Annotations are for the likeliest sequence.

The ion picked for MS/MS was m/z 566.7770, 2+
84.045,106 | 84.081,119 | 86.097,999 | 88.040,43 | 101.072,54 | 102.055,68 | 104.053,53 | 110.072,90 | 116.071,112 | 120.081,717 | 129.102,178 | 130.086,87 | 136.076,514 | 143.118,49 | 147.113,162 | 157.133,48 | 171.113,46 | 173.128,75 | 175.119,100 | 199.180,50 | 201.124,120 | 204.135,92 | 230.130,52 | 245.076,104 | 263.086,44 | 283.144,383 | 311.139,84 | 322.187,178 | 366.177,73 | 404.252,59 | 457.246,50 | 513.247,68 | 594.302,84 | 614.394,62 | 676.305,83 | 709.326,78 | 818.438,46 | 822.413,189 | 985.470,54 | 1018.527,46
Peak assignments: 86.097 is Imm-L/I; 120.081 is Imm-F; 136.076 is Imm-Y; 283.144 is a2; 822.413 is y6; 129.102 is y1-H2O; 147.113 is y1; 84.081 is Imm-K-NH3; 110.072 is Imm-H; 130.086 is y1-NH3; 594.302 is y4; 311.139 is b2; 676.305 is b5; 709.326 is y5; 366.177 is internal-LDH; 513.247 is internal-LDHF; 985.470 is y7; 457.246 is y3; 88.040 is Imm-D
Likeliest peptide: FYLDHFYK - firm, 99%
Modified residues: none | Precursor mass error: +0.5 ppm | Share of listed intensity explained: 72% | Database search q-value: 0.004 | From protein: Na(+)-translocating NADH-quinone reductase subunit F (nqrF, A0ABY0U1D3) | Location: 335-342 | Measured neutral mass: 1131.539 Da | Peptide ends: one end was not made by the enzyme | Order not fixed by the main ion series: F6-Y7

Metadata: Sample: Maribacter sp. MAR_2009_72. Cleavage enzyme: trypsin. Instrument used: Q Exactive HF. Fragmentation used: HCD.